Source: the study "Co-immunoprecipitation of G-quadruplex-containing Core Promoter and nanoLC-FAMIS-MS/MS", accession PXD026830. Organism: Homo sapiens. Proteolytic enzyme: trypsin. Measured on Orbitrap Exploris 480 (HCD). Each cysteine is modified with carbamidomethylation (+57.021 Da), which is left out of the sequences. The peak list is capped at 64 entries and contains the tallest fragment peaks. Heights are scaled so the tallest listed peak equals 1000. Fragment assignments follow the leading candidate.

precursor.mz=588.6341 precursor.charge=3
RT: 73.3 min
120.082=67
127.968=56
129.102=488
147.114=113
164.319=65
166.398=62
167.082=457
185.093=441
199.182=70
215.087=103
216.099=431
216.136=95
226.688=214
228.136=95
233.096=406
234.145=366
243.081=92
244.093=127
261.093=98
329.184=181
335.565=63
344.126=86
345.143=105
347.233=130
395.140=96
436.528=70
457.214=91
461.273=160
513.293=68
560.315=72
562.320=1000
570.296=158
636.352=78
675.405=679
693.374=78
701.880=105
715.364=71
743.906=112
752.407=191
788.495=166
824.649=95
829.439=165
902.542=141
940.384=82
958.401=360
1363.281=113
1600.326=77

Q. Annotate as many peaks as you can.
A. 147.114: y1+ +K, 234.145: y2+ +S, 347.233: y3+ +L, 461.273: y4+ +N, 562.320: y5+ +T, 675.405: y6+ +I, 788.495: y7+ +I, 902.542: y8+ +N, 701.880: y12++, 752.407: y13++ +T, 261.093: b2+ +EM, 129.102: y1-H2O+, 216.136: y2-H2O+, 636.352: y11-NH3++, 693.374: y12-NH3++, 743.906: y13-NH3++, 243.081: b2-H2O+, 344.126: b3-H2O+, 958.401: b8-H2O+, 233.096: a2+, 216.099: int TN, 228.136: int NI, 244.093: int NE, 329.184: int ITN, 345.143: int TNE

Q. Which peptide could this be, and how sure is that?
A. EMTNEEKNIITNLSK
Certainty: confident